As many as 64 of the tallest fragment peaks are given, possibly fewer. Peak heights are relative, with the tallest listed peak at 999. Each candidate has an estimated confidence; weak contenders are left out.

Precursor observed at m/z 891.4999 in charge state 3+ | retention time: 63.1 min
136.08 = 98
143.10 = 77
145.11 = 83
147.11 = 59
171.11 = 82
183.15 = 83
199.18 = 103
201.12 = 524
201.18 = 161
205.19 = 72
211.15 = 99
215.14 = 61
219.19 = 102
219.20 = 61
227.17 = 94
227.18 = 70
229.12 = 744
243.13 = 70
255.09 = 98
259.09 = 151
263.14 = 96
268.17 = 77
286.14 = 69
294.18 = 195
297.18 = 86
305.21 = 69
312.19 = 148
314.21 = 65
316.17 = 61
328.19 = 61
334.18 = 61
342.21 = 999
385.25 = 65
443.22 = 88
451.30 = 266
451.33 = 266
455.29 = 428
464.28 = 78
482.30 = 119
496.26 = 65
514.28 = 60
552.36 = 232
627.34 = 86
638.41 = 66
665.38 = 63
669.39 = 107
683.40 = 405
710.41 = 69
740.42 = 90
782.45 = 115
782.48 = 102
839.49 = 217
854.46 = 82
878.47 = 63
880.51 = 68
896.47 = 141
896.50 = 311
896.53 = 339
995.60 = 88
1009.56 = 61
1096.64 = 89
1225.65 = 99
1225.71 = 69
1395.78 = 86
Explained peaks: 552.36 -> y2+ +TK[iTRAQ8plex], 839.49 -> y5+ +GVM, 896.53 -> y6+ +G, 995.60 -> y7+ +V, 1096.64 -> y8+ +T, 1225.65 -> y9+ +E, 1395.78 -> y11+ +GI, 229.12 -> b2+ +DI, 342.21 -> b3+ +L, 455.29 -> b4+ +L, 683.40 -> b6+ +LD, 782.48 -> b7+ +V, 665.38 -> b6-H2O+, 201.12 -> a2+, 314.21 -> a3+, 171.11 -> int VA, 211.15 -> int PL, 268.17 -> int VAP, 294.18 -> int PLT-H2O, 312.19 -> int PLT, 328.19 -> int LDV, 385.25 -> int LTLG, 482.30 -> int PLTLG
Putative IDs:
- DILLLDVAPLTLGIETVGGVMTK[iTRAQ8plex] 0.99
Formula: C114[13C]7H210N27[15N]O36S
Calculated mass: 2671.5388 Da
Intensity explained: 57%
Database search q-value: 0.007
Observed mass: 2671.478 Da

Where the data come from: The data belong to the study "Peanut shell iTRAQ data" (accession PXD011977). Organism(s): Arachis hypogaea. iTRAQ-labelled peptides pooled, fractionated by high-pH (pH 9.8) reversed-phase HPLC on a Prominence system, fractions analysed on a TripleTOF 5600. Sample details: run type: fraction series; material: shell; extract: high-pH reversed-phase peptide fraction; itraq channels: mixed treatment conditions. The protein sample was treated with trypsin for digestion. Tandem mass spectra were obtained on TripleTOF 5600.